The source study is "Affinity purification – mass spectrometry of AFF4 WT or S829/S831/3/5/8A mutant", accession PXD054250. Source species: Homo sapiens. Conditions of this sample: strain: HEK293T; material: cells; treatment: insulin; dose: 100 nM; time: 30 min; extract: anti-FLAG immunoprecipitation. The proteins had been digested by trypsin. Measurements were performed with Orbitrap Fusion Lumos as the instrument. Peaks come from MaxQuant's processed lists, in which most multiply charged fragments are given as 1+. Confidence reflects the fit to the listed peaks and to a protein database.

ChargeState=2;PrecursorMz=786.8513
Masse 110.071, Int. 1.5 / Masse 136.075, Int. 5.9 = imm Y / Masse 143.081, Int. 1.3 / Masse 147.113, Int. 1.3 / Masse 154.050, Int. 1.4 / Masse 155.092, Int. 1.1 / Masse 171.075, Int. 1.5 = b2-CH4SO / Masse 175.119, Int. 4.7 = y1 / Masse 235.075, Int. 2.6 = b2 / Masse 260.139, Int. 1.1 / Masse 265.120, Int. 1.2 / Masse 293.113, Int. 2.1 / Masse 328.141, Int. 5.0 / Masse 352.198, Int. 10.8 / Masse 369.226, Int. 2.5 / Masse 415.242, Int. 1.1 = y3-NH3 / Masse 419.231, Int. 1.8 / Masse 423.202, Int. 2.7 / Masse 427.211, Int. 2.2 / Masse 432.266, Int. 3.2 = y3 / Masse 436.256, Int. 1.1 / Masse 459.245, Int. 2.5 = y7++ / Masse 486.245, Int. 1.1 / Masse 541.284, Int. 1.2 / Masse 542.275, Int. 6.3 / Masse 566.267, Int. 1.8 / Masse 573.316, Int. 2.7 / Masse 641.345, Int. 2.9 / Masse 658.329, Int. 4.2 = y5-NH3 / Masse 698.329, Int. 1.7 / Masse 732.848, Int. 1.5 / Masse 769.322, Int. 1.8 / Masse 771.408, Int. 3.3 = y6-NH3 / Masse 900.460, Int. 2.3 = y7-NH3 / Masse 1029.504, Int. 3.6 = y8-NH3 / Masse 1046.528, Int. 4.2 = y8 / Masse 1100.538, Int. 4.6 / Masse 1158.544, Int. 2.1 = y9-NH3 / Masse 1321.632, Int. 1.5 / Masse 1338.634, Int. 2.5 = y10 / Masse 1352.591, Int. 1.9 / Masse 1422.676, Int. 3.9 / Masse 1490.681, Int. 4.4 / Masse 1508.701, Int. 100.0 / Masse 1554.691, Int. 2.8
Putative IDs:
* SM[Oxidation]YEEEINETRR	highly likely, 90%
Monoisotopic mass: 1571.6886 Da
Mass error: -0.3 ppm
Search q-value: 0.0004
Protein: Lamin-B1 (LMNB1, P20700)
Protein positions: 210-221
Protein's organism: Homo sapiens